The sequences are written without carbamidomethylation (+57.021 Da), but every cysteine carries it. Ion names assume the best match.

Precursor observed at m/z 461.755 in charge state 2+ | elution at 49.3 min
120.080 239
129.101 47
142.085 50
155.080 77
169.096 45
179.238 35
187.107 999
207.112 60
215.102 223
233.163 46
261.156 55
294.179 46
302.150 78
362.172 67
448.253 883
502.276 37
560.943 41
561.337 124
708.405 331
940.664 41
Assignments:
m/z 294.179: y2+
m/z 448.253: y4+
m/z 561.337: y5+
m/z 708.405: y6+
m/z 215.102: b2+
m/z 362.172: b3+
m/z 129.101: y1-H2O+
m/z 187.107: a2+
m/z 155.080: int(PG)
m/z 233.163: int(FL-CO)
m/z 261.156: int(FL)
m/z 302.150: int(PGF)
m/z 120.080: imm. F
Proposed peptides: {"DVFLPGFK": 0.99}
Molecular formula: C46H67N9O11
Calculated mass: 921.4960 Da
Order not fixed by the main ion series: D1-V2, P5-G6, F7-K8

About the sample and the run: The material is from Caenorhabditis elegans. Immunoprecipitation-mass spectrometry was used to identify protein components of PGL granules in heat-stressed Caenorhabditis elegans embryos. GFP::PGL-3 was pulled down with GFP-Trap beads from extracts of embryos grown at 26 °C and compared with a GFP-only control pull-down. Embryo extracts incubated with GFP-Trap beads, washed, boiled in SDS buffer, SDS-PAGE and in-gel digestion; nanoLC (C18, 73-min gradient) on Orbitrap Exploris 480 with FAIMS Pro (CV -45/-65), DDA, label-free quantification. Sample conditions: material: embryos; treatment: heat stress (26 °C); extract: GFP-Trap immunoprecipitation. The proteins were cleaved with trypsin. Instrument: Orbitrap Exploris 480; fragmentation: HCD.